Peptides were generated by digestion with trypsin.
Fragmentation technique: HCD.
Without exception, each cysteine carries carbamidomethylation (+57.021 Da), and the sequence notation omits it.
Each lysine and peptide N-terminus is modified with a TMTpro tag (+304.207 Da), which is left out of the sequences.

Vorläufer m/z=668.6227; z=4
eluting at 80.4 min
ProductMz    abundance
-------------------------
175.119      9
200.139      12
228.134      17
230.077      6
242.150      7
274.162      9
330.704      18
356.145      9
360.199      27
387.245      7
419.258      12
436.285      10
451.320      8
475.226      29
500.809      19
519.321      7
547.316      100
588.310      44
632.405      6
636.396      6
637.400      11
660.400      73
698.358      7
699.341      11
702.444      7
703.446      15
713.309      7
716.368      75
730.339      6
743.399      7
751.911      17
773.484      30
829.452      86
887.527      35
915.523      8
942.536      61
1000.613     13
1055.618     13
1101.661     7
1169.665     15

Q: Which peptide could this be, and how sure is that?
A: {"NQILNLTTDNANILLQIDNAR": 0.99}

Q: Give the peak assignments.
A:
- 175.119: y1 +R
- 360.199: y3 +NA
- 475.226: y4 +D
- 588.310: y5 +I
- 716.368: y6 +Q
- 829.452: y7 +L
- 942.536: y8 +L
- 1055.618: y9 +I
- 1169.665: y10 +N
- 419.258: b1 +N
- 547.316: b2 +Q
- 660.400: b3 +I
- 773.484: b4 +L
- 887.527: b5 +N
- 1000.613: b6 +L
- 1101.661: b7 +T
- 698.358: y6-H2O
- 699.341: y6-NH3
- 519.321: a2
- 632.405: a3
- 200.139: int LN-CO
- 228.134: int LN
- 230.077: int DN
- 242.150: int QI

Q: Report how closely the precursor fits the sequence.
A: Taking 668.6229 as the calculated m/z, the error equals -0.3 ppm.